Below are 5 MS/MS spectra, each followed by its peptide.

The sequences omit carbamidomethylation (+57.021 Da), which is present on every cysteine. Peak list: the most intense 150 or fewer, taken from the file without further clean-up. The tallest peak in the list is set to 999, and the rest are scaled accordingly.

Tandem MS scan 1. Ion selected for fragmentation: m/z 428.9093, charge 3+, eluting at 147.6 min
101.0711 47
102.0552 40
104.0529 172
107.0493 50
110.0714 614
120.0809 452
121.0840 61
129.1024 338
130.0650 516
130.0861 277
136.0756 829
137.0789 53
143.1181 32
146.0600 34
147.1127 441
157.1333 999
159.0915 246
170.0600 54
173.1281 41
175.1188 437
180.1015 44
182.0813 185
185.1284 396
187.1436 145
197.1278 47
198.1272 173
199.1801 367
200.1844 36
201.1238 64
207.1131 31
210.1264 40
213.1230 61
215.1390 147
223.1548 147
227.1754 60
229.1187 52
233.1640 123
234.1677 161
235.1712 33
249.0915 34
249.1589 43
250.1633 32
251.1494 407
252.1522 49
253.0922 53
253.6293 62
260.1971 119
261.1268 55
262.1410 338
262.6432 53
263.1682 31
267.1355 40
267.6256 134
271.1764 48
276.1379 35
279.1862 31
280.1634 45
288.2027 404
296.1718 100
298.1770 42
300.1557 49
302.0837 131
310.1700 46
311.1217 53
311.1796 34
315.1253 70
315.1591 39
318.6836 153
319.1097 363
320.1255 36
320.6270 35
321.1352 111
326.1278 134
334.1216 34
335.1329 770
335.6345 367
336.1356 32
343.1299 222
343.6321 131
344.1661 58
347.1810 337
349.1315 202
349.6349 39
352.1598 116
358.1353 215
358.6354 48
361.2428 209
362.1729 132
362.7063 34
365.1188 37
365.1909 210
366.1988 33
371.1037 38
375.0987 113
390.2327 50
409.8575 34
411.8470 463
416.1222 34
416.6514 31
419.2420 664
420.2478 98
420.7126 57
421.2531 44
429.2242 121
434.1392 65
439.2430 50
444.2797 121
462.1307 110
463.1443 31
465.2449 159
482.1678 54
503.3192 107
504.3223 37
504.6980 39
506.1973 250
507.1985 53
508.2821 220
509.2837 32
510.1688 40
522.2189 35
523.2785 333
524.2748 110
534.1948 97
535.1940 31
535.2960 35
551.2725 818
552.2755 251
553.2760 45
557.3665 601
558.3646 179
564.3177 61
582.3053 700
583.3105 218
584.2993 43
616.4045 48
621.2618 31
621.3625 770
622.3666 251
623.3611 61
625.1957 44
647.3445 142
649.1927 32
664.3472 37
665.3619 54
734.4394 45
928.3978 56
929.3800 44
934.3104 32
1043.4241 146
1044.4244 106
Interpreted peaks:
- y1, 147.1127
- y2, 260.1971
- y3, 361.2428
- y4, 508.2821
- y5, 621.3625
- y5++, 311.1796
- y6, 734.4394
- b2, 251.1494
- b3, 365.1909
- b4, 551.2725
- b4++, 276.1379
- b5, 664.3472
- y1-H2O, 129.1024
- y1-NH3, 130.0861
- y4-CH4SO, 444.2797
- y5-CH4SO, 557.3665
- y5-CH4SO++, 279.1862
- b3-H2O, 347.1810
- b4-H2O++, 267.1355
- b4-NH3++, 267.6256
- a2, 223.1548
- a4, 523.2785
- internal IM[Oxidation]T, 362.1729
- imm(M), 104.0529
- imm(H), 110.0714
- imm(W), 159.0915
- b2 isotope, 252.1522
- y4 isotope, 509.2837
- b4 isotope, 552.2755
- b4 2nd isotope, 553.2760
- y5-CH4SO isotope, 558.3646
- y5 isotope, 622.3666
Best candidate: HLNWIIM[Oxidation]TIK
Confidence: firm, 99%
Source protein: Granzyme A (GZMA, P12544) | Residues: 250-259 | Precursor neutral mass: 1283.706 Da

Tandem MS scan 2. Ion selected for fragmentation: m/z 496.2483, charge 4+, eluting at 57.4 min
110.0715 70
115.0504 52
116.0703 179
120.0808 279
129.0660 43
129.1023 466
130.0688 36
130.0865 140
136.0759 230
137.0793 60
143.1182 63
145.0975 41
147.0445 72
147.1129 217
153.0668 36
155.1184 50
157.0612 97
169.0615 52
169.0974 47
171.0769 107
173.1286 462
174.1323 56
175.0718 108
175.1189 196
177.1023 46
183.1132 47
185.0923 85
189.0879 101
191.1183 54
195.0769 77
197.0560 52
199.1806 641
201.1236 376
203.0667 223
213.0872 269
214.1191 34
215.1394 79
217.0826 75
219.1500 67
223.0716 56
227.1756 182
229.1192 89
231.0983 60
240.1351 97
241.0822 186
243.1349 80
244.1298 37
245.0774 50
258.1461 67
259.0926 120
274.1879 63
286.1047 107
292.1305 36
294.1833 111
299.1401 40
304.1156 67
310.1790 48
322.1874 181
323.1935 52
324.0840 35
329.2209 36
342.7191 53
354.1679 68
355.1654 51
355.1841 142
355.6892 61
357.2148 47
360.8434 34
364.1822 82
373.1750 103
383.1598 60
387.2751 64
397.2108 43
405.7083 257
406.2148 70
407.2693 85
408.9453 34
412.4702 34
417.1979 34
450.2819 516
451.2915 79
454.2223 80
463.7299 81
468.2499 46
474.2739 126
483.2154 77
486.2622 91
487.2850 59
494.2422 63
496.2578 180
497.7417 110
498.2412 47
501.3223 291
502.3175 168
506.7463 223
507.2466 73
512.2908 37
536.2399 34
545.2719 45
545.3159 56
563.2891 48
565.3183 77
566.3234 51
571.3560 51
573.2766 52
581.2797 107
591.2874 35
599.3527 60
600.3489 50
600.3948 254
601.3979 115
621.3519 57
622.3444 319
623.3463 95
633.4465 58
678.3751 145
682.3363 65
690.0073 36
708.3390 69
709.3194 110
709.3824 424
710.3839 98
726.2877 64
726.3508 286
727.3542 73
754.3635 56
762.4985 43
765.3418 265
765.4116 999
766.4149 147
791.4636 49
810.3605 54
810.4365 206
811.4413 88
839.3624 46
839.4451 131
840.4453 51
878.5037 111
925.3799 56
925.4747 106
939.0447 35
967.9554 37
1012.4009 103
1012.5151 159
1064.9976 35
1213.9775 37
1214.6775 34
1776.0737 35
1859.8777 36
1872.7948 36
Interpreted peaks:
- y1, 147.1129
- y3, 450.2819
- y4, 565.3183
- y6++, 355.1841
- y7++, 405.7083
- y9++, 506.7463
- y10++, 563.2891
- b2, 259.0926
- y1-H2O, 129.1023
- y1-NH3, 130.0865
- y8-H2O++, 454.2223
- b2-H2O, 241.0822
- b3-H2O, 354.1679
- b4-H2O, 483.2154
- a1, 116.0703
- a2, 231.0983
- imm(F), 120.0808
- y6++ isotope, 355.6892
- y9++ isotope, 507.2466
- y4 isotope, 566.3234
Best candidate: [Acetyl]-TDLEKDIISDTSGDFRK
Confidence: firm, 99%
Precursor neutral mass: 1980.964 Da

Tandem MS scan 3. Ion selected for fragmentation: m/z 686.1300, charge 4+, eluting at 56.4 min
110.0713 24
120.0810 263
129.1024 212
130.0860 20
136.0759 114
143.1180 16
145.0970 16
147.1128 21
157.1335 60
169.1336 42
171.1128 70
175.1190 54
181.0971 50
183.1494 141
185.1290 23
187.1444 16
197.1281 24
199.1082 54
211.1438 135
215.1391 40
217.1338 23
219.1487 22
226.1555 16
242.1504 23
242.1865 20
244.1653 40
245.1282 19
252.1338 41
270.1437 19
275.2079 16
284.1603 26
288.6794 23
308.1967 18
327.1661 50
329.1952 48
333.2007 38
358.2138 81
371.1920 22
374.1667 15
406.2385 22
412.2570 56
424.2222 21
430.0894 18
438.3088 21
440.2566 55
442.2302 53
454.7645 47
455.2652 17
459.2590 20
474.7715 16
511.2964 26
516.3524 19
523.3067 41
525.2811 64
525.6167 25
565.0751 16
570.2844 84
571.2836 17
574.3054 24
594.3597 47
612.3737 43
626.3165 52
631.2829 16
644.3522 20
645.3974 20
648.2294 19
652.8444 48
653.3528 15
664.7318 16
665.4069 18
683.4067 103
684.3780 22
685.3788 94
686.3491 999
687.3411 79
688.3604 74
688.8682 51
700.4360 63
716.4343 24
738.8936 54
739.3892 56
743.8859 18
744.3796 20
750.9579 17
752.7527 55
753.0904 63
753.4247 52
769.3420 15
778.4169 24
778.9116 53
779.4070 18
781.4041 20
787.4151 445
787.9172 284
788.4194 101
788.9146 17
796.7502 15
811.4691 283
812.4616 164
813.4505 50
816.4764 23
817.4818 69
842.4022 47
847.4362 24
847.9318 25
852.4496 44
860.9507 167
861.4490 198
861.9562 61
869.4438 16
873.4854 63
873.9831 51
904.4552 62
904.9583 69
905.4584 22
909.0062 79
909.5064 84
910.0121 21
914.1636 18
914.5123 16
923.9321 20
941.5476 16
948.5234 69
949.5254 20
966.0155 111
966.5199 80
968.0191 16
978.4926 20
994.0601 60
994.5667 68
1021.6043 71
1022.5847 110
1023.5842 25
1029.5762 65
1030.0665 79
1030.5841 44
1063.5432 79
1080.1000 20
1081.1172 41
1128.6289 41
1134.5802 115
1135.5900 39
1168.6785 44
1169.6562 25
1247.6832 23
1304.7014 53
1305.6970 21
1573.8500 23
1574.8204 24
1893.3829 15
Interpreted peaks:
- y1, 147.1128
- y2, 275.2079
- y4, 516.3524
- y5, 645.3974
- y6, 716.4343
- y7, 817.4818
- y8, 948.5234
- y8++, 474.7715
- y9, 1063.5432
- y10, 1134.5802
- y11, 1247.6832
- y12, 1304.7014
- y12++, 652.8444
- y13++, 688.3604
- y14++, 738.8936
- y15, 1573.8500
- y15++, 787.4151
- y15+++, 525.2811
- y16++, 860.9507
- y16+++, 574.3054
- y18++, 966.0155
- y18+++, 644.3522
- b2, 242.1865
- b4, 438.3088
- b6, 612.3737
- b7, 683.4067
- b8, 811.4691
- b8++, 406.2385
- b9++, 454.7645
- b10, 1021.6043
- b11, 1168.6785
- y1-H2O, 129.1024
- y1-NH3, 130.0860
- y15-H2O++, 778.4169
- y15-NH3++, 778.9116
- y16-NH3++, 852.4496
- b4-NH3++, 211.1438
- b6-H2O, 594.3597
- b7-H2O, 665.4069
- b7-H2O++, 333.2007
- internal GL-CO, 143.1180
- internal LA-CO, 157.1335
- internal PV-CO, 169.1336
- internal GL, 171.1128
- internal PT-H2O, 181.0971
- internal LA, 185.1290
- internal PV, 197.1281
- internal PT, 199.1082
- internal FP-CO, 217.1338
- internal LQ, 242.1504
- internal FP, 245.1282
- internal PTA-H2O, 252.1338
- internal PTA, 270.1437
- internal PVS, 284.1603
- internal PTAG, 327.1661
- internal PLF, 358.2138
- internal ELQ, 371.1920
- internal SSAQ, 374.1667
- internal AELQ, 442.2302
- internal PLFP, 455.2652
- internal LFPT, 459.2590
- imm(F), 120.0810
- y15+++ isotope, 525.6167
- y13++ isotope, 688.8682
- y14++ isotope, 739.3892
- y15-NH3++ isotope, 779.4070
- y15++ isotope, 787.9172
- y15++ 2nd isotope, 788.4194
- y15++ 3rd isotope, 788.9146
- y16++ isotope, 861.4490
- y16++ 2nd isotope, 861.9562
- y8 isotope, 949.5254
- y18++ isotope, 966.5199
- y10 isotope, 1135.5900
- y12 isotope, 1305.6970
Best candidate: KLPVSSAQPLFPTAGLADMTAELQKK
Confidence: firm, 99%
Source protein: Signal-transducing adaptor protein 2 (STAP2, Q9UGK3) | Residues: 369-394 | Precursor neutral mass: 2740.491 Da

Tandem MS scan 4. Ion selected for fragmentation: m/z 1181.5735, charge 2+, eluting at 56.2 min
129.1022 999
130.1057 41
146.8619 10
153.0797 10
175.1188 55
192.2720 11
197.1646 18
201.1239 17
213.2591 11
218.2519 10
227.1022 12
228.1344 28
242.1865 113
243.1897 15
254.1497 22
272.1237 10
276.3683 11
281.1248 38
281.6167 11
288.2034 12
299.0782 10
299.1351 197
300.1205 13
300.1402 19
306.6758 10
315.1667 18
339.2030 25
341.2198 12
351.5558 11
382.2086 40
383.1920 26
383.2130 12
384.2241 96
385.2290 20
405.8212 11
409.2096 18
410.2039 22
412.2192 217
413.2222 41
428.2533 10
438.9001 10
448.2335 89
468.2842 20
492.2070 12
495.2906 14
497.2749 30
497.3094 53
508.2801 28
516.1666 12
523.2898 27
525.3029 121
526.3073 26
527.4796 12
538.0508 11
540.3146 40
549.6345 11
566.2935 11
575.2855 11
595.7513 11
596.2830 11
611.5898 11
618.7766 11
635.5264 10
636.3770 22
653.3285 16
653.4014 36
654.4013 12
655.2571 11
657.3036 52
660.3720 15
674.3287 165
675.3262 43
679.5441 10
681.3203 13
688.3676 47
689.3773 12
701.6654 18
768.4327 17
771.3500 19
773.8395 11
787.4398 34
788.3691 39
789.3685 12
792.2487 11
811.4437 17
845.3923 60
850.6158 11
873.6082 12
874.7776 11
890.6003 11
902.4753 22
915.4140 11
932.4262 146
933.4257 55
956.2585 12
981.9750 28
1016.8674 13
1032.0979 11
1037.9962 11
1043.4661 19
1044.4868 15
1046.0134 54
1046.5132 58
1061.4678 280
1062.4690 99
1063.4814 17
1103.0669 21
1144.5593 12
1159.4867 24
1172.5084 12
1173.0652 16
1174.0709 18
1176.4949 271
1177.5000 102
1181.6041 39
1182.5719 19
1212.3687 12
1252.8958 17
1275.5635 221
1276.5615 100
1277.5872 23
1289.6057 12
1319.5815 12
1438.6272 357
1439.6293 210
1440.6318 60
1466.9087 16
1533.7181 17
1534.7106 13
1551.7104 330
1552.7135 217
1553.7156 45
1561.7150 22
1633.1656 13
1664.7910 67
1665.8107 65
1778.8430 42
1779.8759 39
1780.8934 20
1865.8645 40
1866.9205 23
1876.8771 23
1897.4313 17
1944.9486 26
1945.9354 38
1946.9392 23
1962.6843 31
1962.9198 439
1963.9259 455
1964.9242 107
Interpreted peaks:
- y1, 175.1188
- y2, 288.2034
- y3, 448.2335
- y5, 674.3287
- y6, 788.3691
- y7, 845.3923
- y8, 932.4262
- y9, 1061.4678
- y10, 1176.4949
- y11, 1275.5635
- y12, 1438.6272
- y13, 1551.7104
- y14, 1664.7910
- y15, 1778.8430
- y16, 1865.8645
- y17, 1962.9198
- y18++, 1046.0134
- b2, 272.1237
- b4, 497.2749
- y5-NH3, 657.3036
- y6-NH3, 771.3500
- y9-H2O, 1043.4661
- b3-H2O, 382.2086
- b3-NH3, 383.1920
- b5-H2O, 566.2935
- b6-NH3, 681.3203
- prec-NH3++, 1173.0652
- internal PE, 227.1022
- internal NI, 228.1344
- internal LK, 242.1865
- internal PSN-H2O, 281.1248
- internal PSN, 299.1351
- internal SNI, 315.1667
- internal NIL, 341.2198
- internal PSNI, 412.2192
- internal SNIL, 428.2533
- internal PSNIL, 525.3029
- internal PSNILY, 688.3676
- internal LK isotope, 243.1897
- internal PSN isotope, 300.1402
- b3-H2O isotope, 383.2130
- internal PSNI isotope, 413.2222
- internal PSNIL isotope, 526.3073
- y5 isotope, 675.3262
- internal PSNILY isotope, 689.3773
- y6 isotope, 789.3685
- y8 isotope, 933.4257
- y18++ isotope, 1046.5132
- y9 isotope, 1062.4690
- y9 2nd isotope, 1063.4814
- y10 isotope, 1177.5000
- y11 isotope, 1276.5615
- y12 isotope, 1439.6293
- y12 2nd isotope, 1440.6318
- y13 isotope, 1552.7135
- y13 2nd isotope, 1553.7156
- y17 isotope, 1963.9259
- y17 2nd isotope, 1964.9242
Best candidate: [Carbamyl]-DLKPSNILYVDESGNPECLR
Confidence: firm, 99%
Source protein: Ribosomal protein S6 kinase alpha-1 (RPS6KA1, Q15418) | Residues: 535-554 | Precursor neutral mass: 2361.132 Da

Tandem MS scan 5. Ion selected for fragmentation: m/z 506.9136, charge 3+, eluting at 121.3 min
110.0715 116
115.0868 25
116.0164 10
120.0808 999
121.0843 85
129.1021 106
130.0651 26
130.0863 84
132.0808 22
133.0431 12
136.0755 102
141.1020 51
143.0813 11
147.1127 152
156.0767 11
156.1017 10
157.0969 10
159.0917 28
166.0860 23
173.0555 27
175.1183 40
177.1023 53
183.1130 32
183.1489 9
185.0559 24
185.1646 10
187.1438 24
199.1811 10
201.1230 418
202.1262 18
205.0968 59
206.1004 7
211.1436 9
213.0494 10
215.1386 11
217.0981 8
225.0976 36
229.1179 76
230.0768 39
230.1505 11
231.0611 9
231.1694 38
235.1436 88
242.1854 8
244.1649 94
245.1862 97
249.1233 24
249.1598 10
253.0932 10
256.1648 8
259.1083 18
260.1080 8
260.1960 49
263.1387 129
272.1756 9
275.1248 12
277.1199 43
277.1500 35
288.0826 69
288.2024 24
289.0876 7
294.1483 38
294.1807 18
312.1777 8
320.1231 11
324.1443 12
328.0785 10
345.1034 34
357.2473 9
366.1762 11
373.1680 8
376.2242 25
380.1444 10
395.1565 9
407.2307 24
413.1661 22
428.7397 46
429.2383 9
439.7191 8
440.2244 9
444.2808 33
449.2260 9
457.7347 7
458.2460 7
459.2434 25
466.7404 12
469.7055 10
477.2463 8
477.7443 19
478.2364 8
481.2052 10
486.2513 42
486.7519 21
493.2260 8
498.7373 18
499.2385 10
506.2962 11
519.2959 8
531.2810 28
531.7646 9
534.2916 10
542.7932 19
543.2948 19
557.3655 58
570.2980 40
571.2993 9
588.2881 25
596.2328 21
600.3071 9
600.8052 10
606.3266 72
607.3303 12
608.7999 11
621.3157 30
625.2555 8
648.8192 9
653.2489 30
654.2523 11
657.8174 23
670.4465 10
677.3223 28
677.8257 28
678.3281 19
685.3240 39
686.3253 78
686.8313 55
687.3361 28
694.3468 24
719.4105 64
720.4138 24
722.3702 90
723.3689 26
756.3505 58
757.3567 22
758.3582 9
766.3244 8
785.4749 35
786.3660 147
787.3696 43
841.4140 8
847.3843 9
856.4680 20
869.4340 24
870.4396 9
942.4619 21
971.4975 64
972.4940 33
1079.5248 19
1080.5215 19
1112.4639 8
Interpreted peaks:
- y1, 147.1127
- y2, 260.1960
- y4, 519.2959
- y5, 606.3266
- y6, 719.4105
- y7, 856.4680
- y7++, 428.7397
- y8, 971.4975
- y8++, 486.2513
- y9++, 542.7932
- y10++, 600.3071
- y11++, 657.8174
- y12++, 686.3253
- b2, 205.0968
- b3, 320.1231
- y1-H2O, 129.1021
- y1-NH3, 130.0863
- y2-H2O, 242.1854
- y8-H2O++, 477.2463
- y11-H2O++, 648.8192
- y12-H2O++, 677.3223
- a2, 177.1023
- internal GD, 173.0555
- internal IS-H2O, 183.1130
- internal IS, 201.1230
- internal N[Deamidated]H-CO, 225.0976
- internal DL, 229.1179
- internal DD, 231.0611
- internal N[Deamidated]H, 253.0932
- internal CV, 260.1080
- internal GDD, 288.0826
- internal LN[Deamidated]H, 366.1762
- internal DLN[Deamidated]H, 481.2052
- imm(H), 110.0715
- imm(F), 120.0808
- imm(C(cam)), 133.0431
- imm(F) isotope, 121.0843
- internal IS isotope, 202.1262
- b2 isotope, 206.1004
- internal GDD isotope, 289.0876
- y7++ isotope, 429.2383
- y8++ isotope, 486.7519
- y9++ isotope, 543.2948
- y10++ isotope, 600.8052
- y5 isotope, 607.3303
- y12-H2O++ isotope, 677.8257
- y12-H2O++ 2nd isotope, 678.3281
- y12++ isotope, 686.8313
- y12++ 2nd isotope, 687.3361
- y6 isotope, 720.4138
- y8 isotope, 972.4940
Best candidate: FGDDLN[Deamidated]HISCVIK
Confidence: firm, 99%
Source protein: BPTF-associated chromatin complex component 1 (BACC1, Q8IXM2) | Residues: 57-69 | Precursor neutral mass: 1517.719 Da

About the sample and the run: Sample source (organism): Homo sapiens. Digestion: trypsin. For these spectra the fragmentation method was HCD.